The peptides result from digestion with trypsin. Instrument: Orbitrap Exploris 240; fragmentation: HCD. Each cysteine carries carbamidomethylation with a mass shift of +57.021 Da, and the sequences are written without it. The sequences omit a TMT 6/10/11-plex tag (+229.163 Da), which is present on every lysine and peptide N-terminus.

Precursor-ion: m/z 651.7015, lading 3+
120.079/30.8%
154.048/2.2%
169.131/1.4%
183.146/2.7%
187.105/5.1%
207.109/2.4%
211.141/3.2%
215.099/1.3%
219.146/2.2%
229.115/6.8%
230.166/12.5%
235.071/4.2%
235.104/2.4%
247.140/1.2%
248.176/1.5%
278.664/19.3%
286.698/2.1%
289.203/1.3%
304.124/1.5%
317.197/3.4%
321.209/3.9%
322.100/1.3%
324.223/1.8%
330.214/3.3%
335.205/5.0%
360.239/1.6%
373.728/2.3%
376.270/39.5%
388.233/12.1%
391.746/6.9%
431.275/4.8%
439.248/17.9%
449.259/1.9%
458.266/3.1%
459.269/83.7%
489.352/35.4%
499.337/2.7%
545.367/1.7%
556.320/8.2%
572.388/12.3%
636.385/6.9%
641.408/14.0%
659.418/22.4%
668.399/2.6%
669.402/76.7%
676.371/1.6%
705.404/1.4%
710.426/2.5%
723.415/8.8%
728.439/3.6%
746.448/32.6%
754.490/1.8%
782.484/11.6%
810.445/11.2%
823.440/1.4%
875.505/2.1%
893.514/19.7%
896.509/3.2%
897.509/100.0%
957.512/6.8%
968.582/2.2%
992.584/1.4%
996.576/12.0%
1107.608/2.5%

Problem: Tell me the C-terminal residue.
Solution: K, lysine.

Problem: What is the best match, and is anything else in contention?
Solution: SAAPLLDVFSSM(+15.99)LK, very high

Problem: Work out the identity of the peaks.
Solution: 897.509: b7, 459.269: b3, 669.402: b5, 376.270: y1, 489.352: y2, 746.448: y5-CH4SO, 120.079: imm F, 659.418: y4-CH4SO, 893.514: y6-CH4SO, 439.248: int PLLD, 641.408: a5, 230.166: intact tag, 572.388: y3-CH4SO, 388.233: b2, 996.576: b8, 782.484: b6, 810.445: y5, 723.415: y4, 556.320: b4, 636.385: y3, 229.115: int LD, 957.512: y6, 187.105: int DV-CO, 431.275: a3, 235.071: int SM(+15.99), 317.197: b1, 211.141: int PL, 183.146: int PL-CO, 1107.608: y8-CH4SO, 235.104: int FS, 207.109: int FS-CO, 219.146: int VF-CO, 968.582: a8, 754.490: a6, 324.223: int PLL, 360.239: a2, 705.404: y4-H2O, 992.584: y7-CH4SO, 289.203: a1, 322.100: int SSM(+15.99), 215.099: int DV, 247.140: int VF